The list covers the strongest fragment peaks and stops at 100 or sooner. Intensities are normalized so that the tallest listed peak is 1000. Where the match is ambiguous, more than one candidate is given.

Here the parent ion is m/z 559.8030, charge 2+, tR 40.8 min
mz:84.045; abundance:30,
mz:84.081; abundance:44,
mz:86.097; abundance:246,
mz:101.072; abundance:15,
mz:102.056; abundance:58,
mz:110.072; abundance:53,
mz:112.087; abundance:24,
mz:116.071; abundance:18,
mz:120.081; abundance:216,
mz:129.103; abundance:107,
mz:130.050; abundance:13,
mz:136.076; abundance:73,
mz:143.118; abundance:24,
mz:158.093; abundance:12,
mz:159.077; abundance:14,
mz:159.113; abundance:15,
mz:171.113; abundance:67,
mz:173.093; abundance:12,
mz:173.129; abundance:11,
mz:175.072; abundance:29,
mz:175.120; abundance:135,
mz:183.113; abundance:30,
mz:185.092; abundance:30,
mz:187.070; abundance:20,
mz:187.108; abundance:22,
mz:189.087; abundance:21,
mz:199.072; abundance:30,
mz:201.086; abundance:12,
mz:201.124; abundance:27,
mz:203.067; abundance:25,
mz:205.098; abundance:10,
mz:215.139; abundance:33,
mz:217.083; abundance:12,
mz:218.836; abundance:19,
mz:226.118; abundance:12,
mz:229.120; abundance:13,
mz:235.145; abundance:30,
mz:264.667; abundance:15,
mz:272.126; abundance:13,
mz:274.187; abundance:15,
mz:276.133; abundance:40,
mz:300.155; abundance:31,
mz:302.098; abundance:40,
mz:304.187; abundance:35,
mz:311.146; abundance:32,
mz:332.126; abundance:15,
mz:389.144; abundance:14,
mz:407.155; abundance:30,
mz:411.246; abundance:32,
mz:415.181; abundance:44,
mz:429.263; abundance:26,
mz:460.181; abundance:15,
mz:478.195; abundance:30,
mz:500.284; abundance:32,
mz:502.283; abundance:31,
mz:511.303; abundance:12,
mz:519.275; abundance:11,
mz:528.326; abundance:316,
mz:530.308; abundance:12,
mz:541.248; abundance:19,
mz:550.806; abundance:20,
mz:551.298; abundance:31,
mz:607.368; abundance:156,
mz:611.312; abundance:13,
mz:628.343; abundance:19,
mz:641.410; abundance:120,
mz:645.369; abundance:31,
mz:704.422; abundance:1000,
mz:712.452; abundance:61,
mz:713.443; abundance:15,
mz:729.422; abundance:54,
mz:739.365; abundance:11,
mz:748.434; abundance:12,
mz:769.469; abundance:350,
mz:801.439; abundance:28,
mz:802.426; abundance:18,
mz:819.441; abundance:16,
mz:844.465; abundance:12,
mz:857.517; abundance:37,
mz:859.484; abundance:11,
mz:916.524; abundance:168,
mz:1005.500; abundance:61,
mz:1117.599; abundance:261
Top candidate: LGEDPPVHVR
Confidence in the match: very high
Also possible: none in contention
PTMs: none
Formula: C49H79N15O15
Error: +3.1 ppm
Matched intensity: 44%
Bond coverage: 8 of 9
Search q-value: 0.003
Neutral mass: 1117.591 Da
Order not fixed by the main ion series: P6-V7
Peak labels: {"imm. E-H2O": 84.045, "imm. L/I": 86.097, "imm. E": 102.056, "imm. H": 110.072, "imm. R-NH3": 112.087, "a2": 143.118, "y1-NH3": 158.093, "int. GE-CO": 159.077, "b2": 171.113, "y1": 175.120, "int. GE": 187.070, "y2": 274.187, "b3": 300.155, "int. GED": 302.098, "y5(2+)": 304.187, "y3": 411.246, "b4": 415.181, "int. PPVHV": 530.308, "y5": 607.368, "y6": 704.422, "y7-H2O": 801.439, "y7-NH3": 802.426, "y7": 819.441, "y9": 1005.500}

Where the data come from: In terms of species, the sample is from Homo sapiens. Sample details: extract: MHC class I immunoprecipitated peptides. No protease was used to prepare these peptides. Note that the instrument was orbitrap.